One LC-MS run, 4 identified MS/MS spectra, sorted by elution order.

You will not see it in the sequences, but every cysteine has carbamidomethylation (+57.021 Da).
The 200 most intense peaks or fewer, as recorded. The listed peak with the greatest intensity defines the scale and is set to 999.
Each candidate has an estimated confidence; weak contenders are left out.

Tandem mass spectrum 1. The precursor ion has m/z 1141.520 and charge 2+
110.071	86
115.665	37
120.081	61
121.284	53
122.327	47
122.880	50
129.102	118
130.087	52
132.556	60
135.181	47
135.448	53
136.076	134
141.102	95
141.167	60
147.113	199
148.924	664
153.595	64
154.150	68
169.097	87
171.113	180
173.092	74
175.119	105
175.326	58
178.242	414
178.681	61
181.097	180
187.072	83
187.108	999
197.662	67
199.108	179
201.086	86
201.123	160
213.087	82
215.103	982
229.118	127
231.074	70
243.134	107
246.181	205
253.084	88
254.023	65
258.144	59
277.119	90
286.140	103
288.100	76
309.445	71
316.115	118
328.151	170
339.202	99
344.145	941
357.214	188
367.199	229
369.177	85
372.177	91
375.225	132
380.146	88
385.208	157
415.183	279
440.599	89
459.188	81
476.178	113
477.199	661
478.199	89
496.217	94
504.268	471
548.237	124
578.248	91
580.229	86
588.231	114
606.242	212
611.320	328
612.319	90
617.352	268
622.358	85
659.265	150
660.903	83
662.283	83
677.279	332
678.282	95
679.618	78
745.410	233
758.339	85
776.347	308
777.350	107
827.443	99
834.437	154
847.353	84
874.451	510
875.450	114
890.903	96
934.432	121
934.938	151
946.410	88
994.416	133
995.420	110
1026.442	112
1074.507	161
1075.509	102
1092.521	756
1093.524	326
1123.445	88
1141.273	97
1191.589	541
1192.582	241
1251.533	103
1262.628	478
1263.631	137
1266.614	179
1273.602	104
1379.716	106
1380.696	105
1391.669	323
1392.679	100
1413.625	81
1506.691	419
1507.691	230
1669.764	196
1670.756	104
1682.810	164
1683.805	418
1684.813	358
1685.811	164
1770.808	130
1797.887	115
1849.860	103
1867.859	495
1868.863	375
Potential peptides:
#1 DVEAPTYDEAVW(diox)EQIEEVK | 90%
Backbone bonds with an ion: 17 of 18
Annotated peaks: 187.108 [a2], 215.103 [b2], 344.145 [b3], 1092.521 [y8], 477.199 [int(PTYD)], 1191.589 [y9], 874.451 [y7], 1867.859 [y15], 1262.628 [y10], 504.268 [y4], 1506.691 [y12], 1868.863 [y15 M+1], 677.279 [int(PTYDEA)], 1093.524 [y8 M+1], 1391.669 [y11], 776.347 [b7], 415.183 [b4], 617.352 [y5], 745.410 [y6], 1507.691 [y12 M+1], 606.242 [int(PTYDE)], 246.181 [y2], 147.113 [y1], 1669.764 [y13], 357.214 [y3-H2O], 171.113 [int(AV)], 181.097 [int(PT-H2O)], 199.108 [int(PT)], 1074.507 [y8-H2O], 201.123 [int(VE-CO)], 934.938 [y15²⁺ M+1], 1263.631 [y10 M+1], 136.076 [imm(Y)], 375.225 [y3], 1770.808 [y14], 229.118 [int(VE)], 934.432 [y15²⁺], 316.115 [int(DEA)], 129.102 [y1-H2O], 875.450 [y7 M+1], 476.178 [int(W(diox)EQ)], 777.350 [b7 M+1], 243.134 [int(IE)], 1670.756 [y13 M+1], 1849.860 [y15-H2O], 1075.509 [y8-H2O M+1], 1392.679 [y11 M+1], 141.102 [int(AP-CO)], 678.282 [int(PTYDEA) M+1], 372.177 [int(IEE)], 478.199 [int(PTYD) M+1], 380.146 [int(TYD)], 169.097 [int(AP)], 201.086 [int(EA)], 758.339 [b7-H2O], 173.092 [int(EA-CO)], 130.087 [y1-NH3]

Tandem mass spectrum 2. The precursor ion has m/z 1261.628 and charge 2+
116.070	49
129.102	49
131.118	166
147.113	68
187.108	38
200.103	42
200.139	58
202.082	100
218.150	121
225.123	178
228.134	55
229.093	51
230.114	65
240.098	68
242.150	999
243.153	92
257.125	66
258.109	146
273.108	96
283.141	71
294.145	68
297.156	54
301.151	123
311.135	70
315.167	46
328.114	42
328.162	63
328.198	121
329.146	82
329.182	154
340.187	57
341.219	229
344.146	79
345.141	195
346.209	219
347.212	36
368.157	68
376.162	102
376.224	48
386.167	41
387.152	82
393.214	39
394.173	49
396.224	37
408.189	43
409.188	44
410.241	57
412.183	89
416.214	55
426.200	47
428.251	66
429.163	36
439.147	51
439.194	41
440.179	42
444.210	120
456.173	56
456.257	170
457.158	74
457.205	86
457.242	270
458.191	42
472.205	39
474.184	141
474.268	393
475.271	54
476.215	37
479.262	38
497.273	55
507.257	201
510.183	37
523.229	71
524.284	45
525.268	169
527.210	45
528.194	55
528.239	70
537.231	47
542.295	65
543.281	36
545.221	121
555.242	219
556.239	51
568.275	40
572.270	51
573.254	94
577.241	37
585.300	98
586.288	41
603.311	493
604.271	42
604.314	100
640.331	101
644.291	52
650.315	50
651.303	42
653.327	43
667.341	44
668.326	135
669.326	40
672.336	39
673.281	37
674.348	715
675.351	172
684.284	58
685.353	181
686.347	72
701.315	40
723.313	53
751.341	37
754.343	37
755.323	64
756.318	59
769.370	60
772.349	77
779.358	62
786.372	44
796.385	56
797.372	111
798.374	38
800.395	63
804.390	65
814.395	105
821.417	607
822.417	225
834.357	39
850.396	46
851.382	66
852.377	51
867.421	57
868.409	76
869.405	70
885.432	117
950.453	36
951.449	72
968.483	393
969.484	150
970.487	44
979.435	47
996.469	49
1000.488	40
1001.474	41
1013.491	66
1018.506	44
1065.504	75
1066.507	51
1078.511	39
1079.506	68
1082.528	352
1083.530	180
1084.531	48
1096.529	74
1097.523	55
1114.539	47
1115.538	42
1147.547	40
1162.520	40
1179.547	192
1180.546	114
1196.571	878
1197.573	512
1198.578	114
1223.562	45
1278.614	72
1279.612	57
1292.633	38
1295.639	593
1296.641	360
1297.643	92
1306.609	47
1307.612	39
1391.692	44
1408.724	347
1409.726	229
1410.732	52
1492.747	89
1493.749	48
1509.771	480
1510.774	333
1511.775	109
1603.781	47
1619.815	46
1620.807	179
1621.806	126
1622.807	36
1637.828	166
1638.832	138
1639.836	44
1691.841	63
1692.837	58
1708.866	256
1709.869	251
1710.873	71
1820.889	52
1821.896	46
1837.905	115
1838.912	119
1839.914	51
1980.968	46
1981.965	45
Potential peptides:
#1 LQVSNE(me)EAQTLVNNFFAEQQAK | 90%
Backbone bonds with an ion: 20 of 21
Annotated peaks: 242.150 [b2], 1196.571 [y10], 674.348 [y6], 821.417 [y7], 1295.639 [y11], 1197.573 [y10 M+1], 603.311 [y5], 1509.771 [y13], 968.483 [y8], 474.268 [y4], 1296.641 [y11 M+1], 1082.528 [y9], 1408.724 [y12], 1510.774 [y13 M+1], 457.242 [y4-NH3], 1708.866 [y15], 1709.869 [y15 M+1], 341.219 [b3], 1409.726 [y12 M+1], 822.417 [y7 M+1], 346.209 [y3], 345.141 [int(SNE(me))], 1179.547 [y10-NH3], 685.353 [b6], 1083.530 [y9 M+1], 1620.807 [y14-NH3], 225.123 [b2-NH3], 675.351 [y6 M+1], 456.257 [y4-H2O], 525.268 [b5-NH3], 1637.828 [y14], 329.182 [y3-NH3], 969.484 [y8 M+1], 258.109 [int(NE(me))], 474.184 [int(SNE(me)E)], 1638.832 [y14 M+1], 668.326 [b6-NH3], 1621.806 [y14-NH3 M+1], 301.151 [int(VSN)], 328.198 [y3-H2O], 218.150 [y2], 444.210 [int(VSNE(me))], 1838.912 [y16 M+1], 885.432 [b8], 1837.905 [y16], 1198.578 [y10 M+2], 1180.546 [y10-NH3 M+1], 797.372 [b7-NH3], 1511.775 [y13 M+2], 814.395 [b7], 376.162 [int(NNF)], 202.082 [int(SN)], 604.314 [y5 M+1], 585.300 [y5-H2O], 273.108 [int(E(me)E)], 243.153 [b2 M+1], 1297.643 [y11 M+2], 1492.747 [y13-NH3], 457.205 [int(AEQQ)], 387.152 [int(NE(me)E)], 329.146 [int(EAQ)], 344.146 [int(E(me)EA)], 868.409 [b8-NH3], 1065.504 [y9-NH3], 1096.529 [b10-H2O], 1278.614 [y11-NH3], 283.141 [int(VSN-H2O)], 1710.873 [y15 M+2], 523.229 [int(NNFF)], 311.135 [int(EAQ-H2O)], 869.405 [b8-NH3 M+1], 147.113 [y1], 368.157 [int(EQQ-H2O)], 240.098 [int(NE(me)-H2O)], 428.251 [b4], 257.125 [int(QQ)], 1013.491 [b9], 230.114 [int(QT)], 804.390 [y7-NH3], 542.295 [b5], 1691.841 [y15-NH3], 328.162 [int(VNN)], 200.139 [y2-H2O], 1692.837 [y15-NH3 M+1], 867.421 [b8-H2O], 410.241 [b4-H2O], 1279.612 [y11-NH3 M+1], 796.385 [b7-H2O], 1097.523 [b10-H2O M+1], 228.134 [int(QV)], 297.156 [int(QVS-H2O)], 475.271 [y4 M+1], 1410.732 [y12 M+2], 1820.889 [y16-NH3], 1066.507 [y9-NH3 M+1], 229.093 [int(NN)], 1839.914 [y16 M+2], 129.102 [y1-H2O], 996.469 [b9-NH3], 1084.531 [y9 M+2], 1493.749 [y13-NH3 M+1], 1114.539 [b10], 1980.968 [y17], 1619.815 [y14-H2O], 1821.896 [y16-NH3 M+1], 315.167 [int(QVS)], 1981.965 [y17 M+1], 524.284 [b5-H2O], 1391.692 [y12-NH3], 1639.836 [y14 M+2], 970.487 [y8 M+2], 667.341 [b6-H2O], 409.188 [int(NFF)], 458.191 [int(NE(me)EA)], 1115.538 [b10 M+1], 200.103 [int(AQ)], 586.288 [y5-NH3], 386.167 [int(EQQ)], 669.326 [b6-NH3 M+1], 472.205 [int(E(me)EAQ)], 187.108 [int(VS)], 798.374 [b7-NH3 M+1], 476.215 [int(FAEQ)], 347.212 [y3 M+1], 1622.807 [y14-NH3 M+2]

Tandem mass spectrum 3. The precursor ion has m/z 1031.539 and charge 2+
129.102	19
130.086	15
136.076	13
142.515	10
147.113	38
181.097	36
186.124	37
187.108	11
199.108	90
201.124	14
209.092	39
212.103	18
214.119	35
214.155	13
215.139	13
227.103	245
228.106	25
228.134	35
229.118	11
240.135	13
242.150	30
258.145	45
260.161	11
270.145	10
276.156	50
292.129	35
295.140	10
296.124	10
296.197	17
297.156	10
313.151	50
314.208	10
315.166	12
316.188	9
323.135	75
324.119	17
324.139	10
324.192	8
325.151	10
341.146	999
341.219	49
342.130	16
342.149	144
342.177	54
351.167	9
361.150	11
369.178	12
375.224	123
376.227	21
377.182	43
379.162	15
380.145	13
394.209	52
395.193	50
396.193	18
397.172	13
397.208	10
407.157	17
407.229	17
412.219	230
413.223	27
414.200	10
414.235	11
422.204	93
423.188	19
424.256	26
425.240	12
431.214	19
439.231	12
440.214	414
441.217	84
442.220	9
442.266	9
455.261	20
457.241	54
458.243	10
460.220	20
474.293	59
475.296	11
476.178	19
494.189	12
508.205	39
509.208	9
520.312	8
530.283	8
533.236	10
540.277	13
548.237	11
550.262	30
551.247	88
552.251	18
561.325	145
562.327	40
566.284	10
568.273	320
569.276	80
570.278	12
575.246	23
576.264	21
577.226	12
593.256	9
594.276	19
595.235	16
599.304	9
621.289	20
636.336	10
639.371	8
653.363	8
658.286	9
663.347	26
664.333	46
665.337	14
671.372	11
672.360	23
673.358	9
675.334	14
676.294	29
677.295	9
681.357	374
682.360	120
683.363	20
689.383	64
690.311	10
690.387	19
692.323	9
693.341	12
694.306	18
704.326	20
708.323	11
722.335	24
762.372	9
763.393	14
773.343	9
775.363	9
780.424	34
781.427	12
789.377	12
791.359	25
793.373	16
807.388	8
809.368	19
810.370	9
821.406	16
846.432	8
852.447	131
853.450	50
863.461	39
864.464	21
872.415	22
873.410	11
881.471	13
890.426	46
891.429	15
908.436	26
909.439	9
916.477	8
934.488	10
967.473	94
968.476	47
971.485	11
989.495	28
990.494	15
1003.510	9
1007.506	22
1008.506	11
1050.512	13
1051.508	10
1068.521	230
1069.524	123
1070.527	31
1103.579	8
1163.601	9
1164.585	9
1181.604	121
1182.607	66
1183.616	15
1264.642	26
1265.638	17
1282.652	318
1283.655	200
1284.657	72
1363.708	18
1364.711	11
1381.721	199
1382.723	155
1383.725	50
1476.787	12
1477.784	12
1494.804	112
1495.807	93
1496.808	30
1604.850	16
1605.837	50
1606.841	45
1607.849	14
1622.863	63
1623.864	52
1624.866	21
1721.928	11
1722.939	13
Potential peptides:
#1 (+26)-EANVQLVTLTDYQSVVEK | 85%
#2 something unlisted | 15%
Backbone bonds with an ion: 16 of 17
Protein match: Orotate phosphoribosyltransferase (pyrE, A0A2G9IHA2)
Annotated peaks: 341.146 [b3], 440.214 [b4], 681.357 [b6], 568.273 [b5], 1282.652 [y11], 227.103 [b2], 1068.521 [y9], 412.219 [a4], 1283.655 [y11 M+1], 1381.721 [y12], 1382.723 [y12 M+1], 561.325 [y5], 342.149 [b3 M+1], 852.447 [y7], 375.224 [y3], 1069.524 [y9 M+1], 1181.604 [y10], 682.360 [b6 M+1], 1494.804 [y13], 967.473 [y8], 1495.807 [y13 M+1], 422.204 [b4-H2O], 199.108 [a2], 551.247 [b5-NH3], 441.217 [b4 M+1], 569.276 [b5 M+1], 323.135 [b3-H2O], 1284.657 [y11 M+2], 1182.607 [y10 M+1], 689.383 [y6], 1622.863 [y14], 474.293 [y4], 342.177 [int(NVQ)], 1623.864 [y14 M+1], 853.450 [y7 M+1], 276.156 [y2], 1605.837 [y14-NH3], 1383.725 [y12 M+2], 313.151 [a3], 341.219 [int(VQL)], 968.476 [y8 M+1], 664.333 [b6-NH3], 1606.841 [y14-NH3 M+1], 258.145 [y2-H2O], 562.327 [y5 M+1], 209.092 [b2-H2O], 863.461 [b8-H2O], 508.205 [int(TDYQ)], 147.113 [y1], 186.124 [int(NV-CO)], 292.129 [int(YQ)], 214.119 [int(NV)], 228.134 [int(VQ)], 780.424 [b7], 1070.527 [y9 M+2], 550.262 [b5-H2O], 1496.808 [y13 M+2], 242.150 [int(QL)], 413.223 [a4 M+1], 663.347 [b6-H2O], 1264.642 [y11-H2O], 228.106 [b2 M+1], 672.360 [y6-NH3], 376.227 [y3 M+1], 864.464 [b8-H2O M+1], 1624.866 [y14 M+2], 455.261 [int(NVQL)], 683.363 [b6 M+2], 431.214 [int(TLTD)], 129.102 [y1-H2O], 423.188 [b4-NH3], 690.387 [y6 M+1], 1363.708 [y12-H2O], 552.251 [b5-NH3 M+1], 296.197 [int(LVT-H2O)], 1265.638 [y11-H2O M+1], 324.119 [b3-NH3], 407.157 [int(DYQ)], 1604.850 [y14-H2O], 379.162 [int(YQS)], 130.086 [y1-NH3], 1183.616 [y10 M+2], 763.393 [b7-NH3], 665.337 [b6-NH3 M+1], 1607.849 [y14-NH3 M+2], 201.124 [int(VT)], 540.277 [a5], 380.145 [int(TDY)], 136.076 [imm(Y)], 215.139 [int(TL)], 881.471 [b8], 214.155 [int(QL-CO)], 1050.512 [y9-H2O], 1722.939 [y15 M+1], 570.278 [b5 M+2], 1476.787 [y13-H2O], 315.166 [int(QSV)], 1477.784 [y13-H2O M+1], 781.427 [b7 M+1], 494.189 [int(DYQS)], 671.372 [y6-H2O], 229.118 [int(VE)], 1364.711 [y12-H2O M+1], 475.296 [y4 M+1], 187.108 [int(SV)], 361.150 [int(YQS-H2O)], 414.235 [int(QSVV)], 1721.928 [y15], 324.139 [b3-H2O M+1], 314.208 [int(LVT)], 1051.508 [y9-H2O M+1], 297.156 [int(QSV-H2O)], 442.266 [int(QLVT)], 673.358 [y6-NH3 M+1], 316.188 [int(TLT)], 1164.585 [y10-NH3], 1163.601 [y10-H2O], 442.220 [b4 M+2], 509.208 [int(TDYQ) M+1], 653.363 [a6]

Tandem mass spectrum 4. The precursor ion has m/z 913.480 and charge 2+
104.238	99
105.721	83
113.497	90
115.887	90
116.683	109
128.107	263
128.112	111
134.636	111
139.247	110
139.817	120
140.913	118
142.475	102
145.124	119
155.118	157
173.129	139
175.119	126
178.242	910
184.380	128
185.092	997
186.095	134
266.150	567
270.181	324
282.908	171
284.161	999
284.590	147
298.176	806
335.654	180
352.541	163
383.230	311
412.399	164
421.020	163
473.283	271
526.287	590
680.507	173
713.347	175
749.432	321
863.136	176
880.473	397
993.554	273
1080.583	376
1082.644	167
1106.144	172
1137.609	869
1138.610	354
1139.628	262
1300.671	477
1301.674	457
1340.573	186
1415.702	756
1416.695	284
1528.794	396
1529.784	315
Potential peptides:
#1 (+26)-TGIIDYGSLMYLGLQR | 85%
#2 something unlisted | 15%
Backbone bonds with an ion: 11 of 15
Annotated peaks: 185.092 [b2], 1137.609 [y10], 298.176 [b3], 1415.702 [y12], 526.287 [b5], 1300.671 [y11], 1301.674 [y11 M+1], 880.473 [y7], 1528.794 [y13], 1080.583 [y9], 1138.610 [y10 M+1], 270.181 [a3], 749.432 [y6], 1416.695 [y12 M+1], 993.554 [y8], 473.283 [y4], 186.095 [b2 M+1], 175.119 [y1]

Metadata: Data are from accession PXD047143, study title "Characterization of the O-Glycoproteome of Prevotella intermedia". organism=Prevotella intermedia ATCC 25611 = DSM 20706. The proteins had been digested by trypsin. MS/MS on Orbitrap Fusion Lumos, fragmentation by HCD.